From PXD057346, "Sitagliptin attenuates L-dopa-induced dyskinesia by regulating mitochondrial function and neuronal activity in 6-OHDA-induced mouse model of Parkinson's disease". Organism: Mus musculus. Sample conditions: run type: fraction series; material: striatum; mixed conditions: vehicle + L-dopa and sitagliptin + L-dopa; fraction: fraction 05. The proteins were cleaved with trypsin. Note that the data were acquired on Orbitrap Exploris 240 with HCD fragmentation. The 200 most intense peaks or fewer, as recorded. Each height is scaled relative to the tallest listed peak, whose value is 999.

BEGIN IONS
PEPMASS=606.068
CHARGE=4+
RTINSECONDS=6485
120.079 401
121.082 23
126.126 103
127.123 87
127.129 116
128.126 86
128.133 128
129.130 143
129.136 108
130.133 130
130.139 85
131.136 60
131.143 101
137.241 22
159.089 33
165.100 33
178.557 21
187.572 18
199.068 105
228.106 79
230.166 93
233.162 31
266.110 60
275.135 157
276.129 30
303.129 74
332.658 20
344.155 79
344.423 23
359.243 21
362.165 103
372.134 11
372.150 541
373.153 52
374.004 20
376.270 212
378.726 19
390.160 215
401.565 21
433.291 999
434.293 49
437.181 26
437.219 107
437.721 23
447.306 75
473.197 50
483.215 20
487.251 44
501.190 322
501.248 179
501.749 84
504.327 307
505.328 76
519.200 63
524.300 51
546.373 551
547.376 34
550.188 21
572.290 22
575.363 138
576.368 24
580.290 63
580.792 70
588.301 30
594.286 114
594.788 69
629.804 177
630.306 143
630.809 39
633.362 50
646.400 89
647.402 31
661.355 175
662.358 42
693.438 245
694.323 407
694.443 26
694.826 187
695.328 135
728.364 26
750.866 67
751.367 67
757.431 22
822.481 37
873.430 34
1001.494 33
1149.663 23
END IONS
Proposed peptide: (tmt)-FFHPDQWAELFQAAGAK(tmt)
Posterior probability: 99%
Mods: a TMT 6/10/11-plex tag on the N-terminus and a TMT 6/10/11-plex tag on K17
Calculated monoisotopic mass: 2420.2683 Da
Explained intensity: 52%
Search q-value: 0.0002
Organism: Mus musculus
Stretches of unproven order: F1-F2, P4-D5, F11-Q12
Peak assignments: imm. F 120.079; imm. F iso1 121.082; reporter 126.126; reporter 127.123; reporter 127.129; reporter 128.126; reporter 128.133; reporter 129.130; reporter 129.136; reporter 130.133; reporter 130.139; reporter 131.136; reporter 131.143; imm. W 159.089; intact tag 230.166; y1-NH3 359.243; y1 376.270; b5++ 437.219; b5++ iso1 437.721; y2 447.306; b6++ 501.248; b6++ iso1 501.749; y3 504.327; y3 iso1 505.328; b2 524.300; y4 575.363; y4 iso1 576.368; b7++ 594.286; b7++ iso1 594.788; b8++ 629.804; b8++ iso1 630.306; b8++ iso2 630.809; a3 633.362; y5 646.400; y5 iso1 647.402; b3 661.355; b3 iso1 662.358; b9++ 694.323; b9++ iso1 694.826; b9++ iso2 695.328; b10++ 750.866; b10++ iso1 751.367; y6-NH3 757.431; b5 873.430; b6 1001.494